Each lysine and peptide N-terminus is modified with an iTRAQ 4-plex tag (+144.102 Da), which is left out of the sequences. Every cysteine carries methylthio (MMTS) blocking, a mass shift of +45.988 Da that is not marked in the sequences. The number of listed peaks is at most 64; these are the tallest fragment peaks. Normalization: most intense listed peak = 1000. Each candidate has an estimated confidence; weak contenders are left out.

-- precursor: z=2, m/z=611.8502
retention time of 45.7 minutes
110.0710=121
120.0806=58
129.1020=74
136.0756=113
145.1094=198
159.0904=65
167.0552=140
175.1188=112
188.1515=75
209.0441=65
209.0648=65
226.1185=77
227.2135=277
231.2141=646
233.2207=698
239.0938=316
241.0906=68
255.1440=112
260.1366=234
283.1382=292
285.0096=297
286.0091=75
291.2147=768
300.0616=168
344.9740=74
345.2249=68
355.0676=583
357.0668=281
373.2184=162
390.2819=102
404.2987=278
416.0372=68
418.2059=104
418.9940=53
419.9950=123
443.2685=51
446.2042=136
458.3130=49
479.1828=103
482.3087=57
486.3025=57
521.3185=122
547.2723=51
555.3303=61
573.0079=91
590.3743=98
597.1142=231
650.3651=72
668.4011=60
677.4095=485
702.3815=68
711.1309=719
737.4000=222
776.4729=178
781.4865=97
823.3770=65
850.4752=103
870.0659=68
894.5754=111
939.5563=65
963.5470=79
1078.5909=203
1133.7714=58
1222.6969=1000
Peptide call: DILSEMVK
Reliability: 99%
Modifications: only the fixed ones
Molecular formula: C48[13C]6H95N11[15N]2O16S
Precursor error: -2.0 ppm
Cleavages seen: 7 of 7
Measured neutral mass: 1221.686 Da
Assigned peaks: 145.11 tag ion, 260.14 b1, 291.21 y1, 345.22 a2, 373.22 b2, 390.28 y2, 458.31 a3, 486.30 b3, 521.32 y3, 555.33 b4-H2O, 650.37 y4, 702.38 b5, 737.40 y5, 850.48 y6, 1222.70 parent

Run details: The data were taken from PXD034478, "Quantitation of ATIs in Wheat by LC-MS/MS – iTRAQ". The study covers Triticum aestivum and Triticum turgidum subsp. durum. The proteins had been digested by trypsin. Instrument | Q Exactive HF.